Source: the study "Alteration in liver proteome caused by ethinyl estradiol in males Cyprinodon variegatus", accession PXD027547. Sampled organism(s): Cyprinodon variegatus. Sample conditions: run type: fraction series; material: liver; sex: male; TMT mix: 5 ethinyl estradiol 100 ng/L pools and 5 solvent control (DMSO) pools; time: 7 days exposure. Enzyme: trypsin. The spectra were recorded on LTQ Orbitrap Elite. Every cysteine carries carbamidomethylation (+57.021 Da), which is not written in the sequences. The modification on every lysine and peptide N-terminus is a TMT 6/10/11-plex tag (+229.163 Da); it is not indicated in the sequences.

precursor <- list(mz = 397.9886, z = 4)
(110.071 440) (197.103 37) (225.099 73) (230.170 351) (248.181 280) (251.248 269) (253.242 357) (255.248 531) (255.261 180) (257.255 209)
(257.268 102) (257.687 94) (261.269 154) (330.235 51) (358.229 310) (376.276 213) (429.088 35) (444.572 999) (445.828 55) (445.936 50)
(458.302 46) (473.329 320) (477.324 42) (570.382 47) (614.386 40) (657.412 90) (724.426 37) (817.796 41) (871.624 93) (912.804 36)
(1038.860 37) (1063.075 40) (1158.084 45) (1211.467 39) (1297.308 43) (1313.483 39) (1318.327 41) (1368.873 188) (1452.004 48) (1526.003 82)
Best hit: QVLSHANHPK
Estimated confidence: near certain, 99%
Modifications: only the fixed ones; Molecular formula: C65[13C]8H119N19[15N]2O18; Precursor error: +0.1 ppm; Matched intensity: 30%; Backbone bonds with an ion: 6 of 9; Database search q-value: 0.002; Protein match: ELMO/CED-12 domain containing 2 (A0A3Q2FFD6); Protein positions: 191-200; Species: Cyprinodon variegatus; Residues whose order the peaks leave open: V2-L3, H5-A6, N7-H8
Labelled peaks: 110.07 -> immonium H; 230.17 -> whole tag; 330.24 -> a1; 358.23 -> b1; 376.28 -> y1; 473.33 -> y2; 570.38 -> b3; 657.41 -> b4; 724.43 -> y4